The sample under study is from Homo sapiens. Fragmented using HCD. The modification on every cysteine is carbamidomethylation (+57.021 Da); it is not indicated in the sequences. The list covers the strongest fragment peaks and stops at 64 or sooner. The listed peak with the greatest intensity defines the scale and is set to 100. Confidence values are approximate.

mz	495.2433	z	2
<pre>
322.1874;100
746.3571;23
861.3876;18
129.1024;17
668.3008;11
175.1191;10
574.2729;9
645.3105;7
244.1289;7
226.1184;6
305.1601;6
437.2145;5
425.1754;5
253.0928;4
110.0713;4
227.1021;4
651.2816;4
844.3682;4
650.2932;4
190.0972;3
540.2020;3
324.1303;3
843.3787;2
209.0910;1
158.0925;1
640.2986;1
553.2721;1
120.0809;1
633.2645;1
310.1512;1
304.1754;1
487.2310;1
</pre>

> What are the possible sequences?
KDTAHDFR (confident)

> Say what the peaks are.
  175.1191 y1
  322.1874 y2
  437.2145 y3
  574.2729 y4
  645.3105 y5
  746.3571 y6
  861.3876 y7
  244.1289 b2
  553.2721 b5
  668.3008 b6
  158.0925 y1-17
  304.1754 y2-18
  305.1601 y2-17
  843.3787 y7-18
  226.1184 b2-18
  227.1021 b2-17
  650.2932 b6-18
  253.0928 HD internal
  310.1512 TAH internal
  324.1303 AHD internal
  425.1754 DTAH internal
  110.0713 Imm-H
  120.0809 Imm-F

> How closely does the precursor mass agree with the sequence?
Since the calculated m/z is 495.2436, the error works out to -0.6 ppm.

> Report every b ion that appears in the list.
b2, b5 and b6.

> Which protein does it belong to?
E3 ubiquitin-protein ligase TRIM35 (TRIM35, Q9UPQ4), residues 138 to 145.